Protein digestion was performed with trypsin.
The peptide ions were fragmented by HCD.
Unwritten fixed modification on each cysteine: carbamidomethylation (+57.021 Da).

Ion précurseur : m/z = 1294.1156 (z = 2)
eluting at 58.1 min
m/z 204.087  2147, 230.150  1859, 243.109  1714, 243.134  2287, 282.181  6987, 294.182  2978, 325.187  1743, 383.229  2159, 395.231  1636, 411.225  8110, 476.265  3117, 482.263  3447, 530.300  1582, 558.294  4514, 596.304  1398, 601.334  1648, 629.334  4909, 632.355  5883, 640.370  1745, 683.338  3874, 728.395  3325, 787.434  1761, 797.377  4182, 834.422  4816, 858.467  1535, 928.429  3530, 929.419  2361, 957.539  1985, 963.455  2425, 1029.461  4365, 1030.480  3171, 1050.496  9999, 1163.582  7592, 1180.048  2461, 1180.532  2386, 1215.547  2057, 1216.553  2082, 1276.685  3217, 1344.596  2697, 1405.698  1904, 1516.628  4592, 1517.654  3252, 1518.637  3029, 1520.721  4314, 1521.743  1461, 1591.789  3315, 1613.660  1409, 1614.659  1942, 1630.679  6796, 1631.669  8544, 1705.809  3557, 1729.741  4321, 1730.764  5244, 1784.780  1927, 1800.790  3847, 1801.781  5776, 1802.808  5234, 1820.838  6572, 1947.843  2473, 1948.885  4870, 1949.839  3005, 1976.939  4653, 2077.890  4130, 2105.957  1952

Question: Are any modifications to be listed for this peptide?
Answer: No, there is none to report.

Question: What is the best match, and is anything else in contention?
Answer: TKPALEFAVNGDEWTMNSNSTFK
Probability correct: 0.99
Runners-up: -

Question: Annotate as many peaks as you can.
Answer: b2 230.150, int(PAL) 282.181, y2 294.182, y3 395.231, int(PALE) 411.225, y4 482.263, int(PALEF) 558.294, y5 596.304, int(PALEFA) 629.334, b6 640.370, y6 683.338, b7 787.434, y7 797.377, b8 858.467, y8 928.429, b9 957.539, y9 1029.461, y10 1215.547, y10 13C 1216.553, y11 1344.596, y13 1516.628, y14-NH3 1613.660, y14-NH3 13C 1614.659, y14 1630.679, y14 13C 1631.669, y15 1729.741, y16 1800.790, y16 13C 1801.781, y17 1947.843, b19 2105.957

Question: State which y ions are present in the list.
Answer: y2, y3, y4, y5, y6, y7, y8, y9, y10, y11, y13, y14, y15, y16 and y17.

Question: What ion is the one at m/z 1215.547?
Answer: mz=1215.547; ion=y10; description=the last 10 residues (WTMNSNSTFK), charge 1+

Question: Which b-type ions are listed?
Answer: b2, b6, b7, b8, b9 and b19.